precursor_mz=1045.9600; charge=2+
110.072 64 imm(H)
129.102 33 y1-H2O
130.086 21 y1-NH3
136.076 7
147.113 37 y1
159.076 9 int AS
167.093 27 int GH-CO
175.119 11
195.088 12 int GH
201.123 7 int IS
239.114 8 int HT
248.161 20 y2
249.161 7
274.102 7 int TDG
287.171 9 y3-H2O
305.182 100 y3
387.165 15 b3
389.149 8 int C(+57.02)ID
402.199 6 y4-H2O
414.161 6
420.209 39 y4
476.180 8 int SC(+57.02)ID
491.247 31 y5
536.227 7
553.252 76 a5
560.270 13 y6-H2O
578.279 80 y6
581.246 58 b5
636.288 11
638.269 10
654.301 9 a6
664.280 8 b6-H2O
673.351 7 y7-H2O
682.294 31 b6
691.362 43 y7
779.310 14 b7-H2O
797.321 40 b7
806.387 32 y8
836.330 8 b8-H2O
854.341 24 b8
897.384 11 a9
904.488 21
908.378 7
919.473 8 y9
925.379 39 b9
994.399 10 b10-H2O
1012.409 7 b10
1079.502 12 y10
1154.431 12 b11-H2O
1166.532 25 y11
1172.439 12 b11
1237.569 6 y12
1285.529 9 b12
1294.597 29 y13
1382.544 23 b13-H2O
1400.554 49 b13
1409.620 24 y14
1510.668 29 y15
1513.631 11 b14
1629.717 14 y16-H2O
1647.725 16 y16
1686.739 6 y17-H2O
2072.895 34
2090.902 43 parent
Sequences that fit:
* (-17.03)-QFQGHTDGASC(+57.02)IDISADGTK (99%)
Formula: C86H131N25O34S | Backbone bonds with an ion: 17 of 19 | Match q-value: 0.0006 | Residues the ladder does not order: Q1-Q3

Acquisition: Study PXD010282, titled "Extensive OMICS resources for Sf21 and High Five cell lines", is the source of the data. The study covers Spodoptera frugiperda and Trichoplusia ni. Sample conditions: strain: Sf21; material: cells; extract: tryptic peptides, high pH reversed-phase prefractionated; method: MaxQuant Andromeda peak list, HCD FTMS. Protease: trypsin. Multiply charged fragments may be listed at their singly charged m/z, since the data were charge-deconvoluted.